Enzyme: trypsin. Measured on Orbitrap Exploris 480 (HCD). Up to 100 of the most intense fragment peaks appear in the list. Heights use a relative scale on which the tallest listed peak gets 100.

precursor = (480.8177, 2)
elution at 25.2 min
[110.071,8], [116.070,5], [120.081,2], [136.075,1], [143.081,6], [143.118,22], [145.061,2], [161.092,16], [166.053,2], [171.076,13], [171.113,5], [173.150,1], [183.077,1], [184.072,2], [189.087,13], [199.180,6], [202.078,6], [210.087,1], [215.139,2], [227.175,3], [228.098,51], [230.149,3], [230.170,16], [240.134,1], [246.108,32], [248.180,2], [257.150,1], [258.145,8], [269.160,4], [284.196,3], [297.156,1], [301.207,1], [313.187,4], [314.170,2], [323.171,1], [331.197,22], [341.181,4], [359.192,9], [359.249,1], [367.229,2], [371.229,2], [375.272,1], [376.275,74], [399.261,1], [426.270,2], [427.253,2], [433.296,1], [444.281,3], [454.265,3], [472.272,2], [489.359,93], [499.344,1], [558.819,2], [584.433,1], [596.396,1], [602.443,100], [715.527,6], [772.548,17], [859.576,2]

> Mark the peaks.
376.275 y1
489.359 y2
602.443 y3
715.527 y4
772.548 y5
859.576 y6
189.087 b2
246.108 b3
359.192 b4
472.272 b5
359.249 y1-NH3
584.433 y3-H2O
171.076 b2-H2O
228.098 b3-H2O
341.181 b4-H2O
454.265 b5-H2O
161.092 a2
331.197 a4
444.281 a5
143.118 internal-GI-CO
145.061 internal-SG
171.113 internal-GI
199.180 internal-IL-CO
227.175 internal-IL
240.134 internal-SGI-H2O
258.145 internal-SGI
284.196 internal-GIL
371.229 internal-SGIL
230.170 whole tag

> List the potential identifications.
{"TSGILLK(+229.16)": "99%"}